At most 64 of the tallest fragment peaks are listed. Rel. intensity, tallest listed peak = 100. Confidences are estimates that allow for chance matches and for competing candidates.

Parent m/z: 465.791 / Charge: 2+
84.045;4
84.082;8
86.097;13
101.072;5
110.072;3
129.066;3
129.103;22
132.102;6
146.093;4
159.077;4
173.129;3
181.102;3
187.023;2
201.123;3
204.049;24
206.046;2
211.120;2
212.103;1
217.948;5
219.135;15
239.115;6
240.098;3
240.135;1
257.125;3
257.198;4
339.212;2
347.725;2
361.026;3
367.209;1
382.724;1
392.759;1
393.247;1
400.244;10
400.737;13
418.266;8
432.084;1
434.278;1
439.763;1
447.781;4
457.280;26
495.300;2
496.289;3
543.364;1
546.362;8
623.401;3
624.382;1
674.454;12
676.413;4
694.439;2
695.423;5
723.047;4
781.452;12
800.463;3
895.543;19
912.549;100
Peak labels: 84.05 = imm. Q-NH3 | 84.08 = imm. K-NH3 | 86.10 = imm. L/I | 101.07 = a1 | 132.10 = y1 | 201.12 = y2-H2O | 219.14 = y2 | 239.12 = b2-H2O | 240.10 = b2-NH3 | 257.13 = b2 | 347.73 = b6-H2O 2+ | 367.21 = b3-H2O | 392.76 = y7-H2O 2+ | 393.25 = y7-NH3 2+ | 400.24 = b7 2+ | 418.27 = y4 | 457.28 = precursor-NH3 2+ | 495.30 = b4-H2O | 496.29 = b4-NH3 | 546.36 = y5 | 623.40 = b5-H2O | 624.38 = b5-NH3 | 674.45 = y6 | 694.44 = b6-H2O | 695.42 = b6-NH3
Sequence: QQKKKASL
Certainty: 0.99
Elemental formula: C40H75N13O12
Calculated monoisotopic mass: 929.5658 Da
Cleavages seen: 5 of 7
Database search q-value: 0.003
Source protein: Ubiquitin-associated protein 2-like (UBAP2L, Q14157)

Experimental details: In terms of species, the sample is from Homo sapiens. Sample conditions: extract: MHC class I immunoprecipitated peptides. Digestion enzyme: none used. The data come from orbitrap.